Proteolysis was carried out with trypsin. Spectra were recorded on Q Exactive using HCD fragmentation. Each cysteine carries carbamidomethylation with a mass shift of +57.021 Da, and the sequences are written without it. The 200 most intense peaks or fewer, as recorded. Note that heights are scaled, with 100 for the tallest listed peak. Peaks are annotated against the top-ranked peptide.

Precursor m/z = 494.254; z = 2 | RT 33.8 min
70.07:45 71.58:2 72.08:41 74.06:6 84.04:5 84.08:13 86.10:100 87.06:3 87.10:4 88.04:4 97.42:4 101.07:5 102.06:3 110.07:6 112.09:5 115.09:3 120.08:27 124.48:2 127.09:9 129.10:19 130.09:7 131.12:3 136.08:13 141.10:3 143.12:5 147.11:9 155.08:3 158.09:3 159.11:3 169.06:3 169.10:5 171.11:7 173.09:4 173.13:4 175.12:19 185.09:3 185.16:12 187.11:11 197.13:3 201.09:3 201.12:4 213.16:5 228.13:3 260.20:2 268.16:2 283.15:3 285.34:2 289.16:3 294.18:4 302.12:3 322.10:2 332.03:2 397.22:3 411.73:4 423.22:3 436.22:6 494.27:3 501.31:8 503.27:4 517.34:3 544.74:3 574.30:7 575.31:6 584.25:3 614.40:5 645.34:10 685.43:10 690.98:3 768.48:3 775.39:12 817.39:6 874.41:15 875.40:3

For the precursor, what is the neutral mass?
From (m/z − 1.00728) × 2 we get 986.493 Da.

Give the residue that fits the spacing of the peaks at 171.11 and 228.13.
The step is 57.02; glycine (G) has residue mass 57.02 and matches it.

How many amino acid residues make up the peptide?
A total of 10 residues.

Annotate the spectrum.
175.12 is y1, 503.27 is y4, 574.30 is y5, 645.34 is y6, 817.39 is y8, 874.41 is y9, 171.11 is b2, 228.13 is b3, 158.09 is y1-NH3, 143.12 is a2, 86.10 is imm. L/I, 88.04 is imm. D, 112.09 is imm. R-NH3, 87.10 is imm. L/I isotope, 575.31 is y5 isotope

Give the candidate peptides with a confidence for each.
IGGDAAWAAR - very high, 99%

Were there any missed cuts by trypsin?
Missed cleavages: none.

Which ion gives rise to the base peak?
You are looking at imm. L/I at m/z 86.10, which corresponds to the immonium ion of leucine or isoleucine.

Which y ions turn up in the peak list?
y1, y4, y5, y6, y8 and y9.

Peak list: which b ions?
b2 and b3.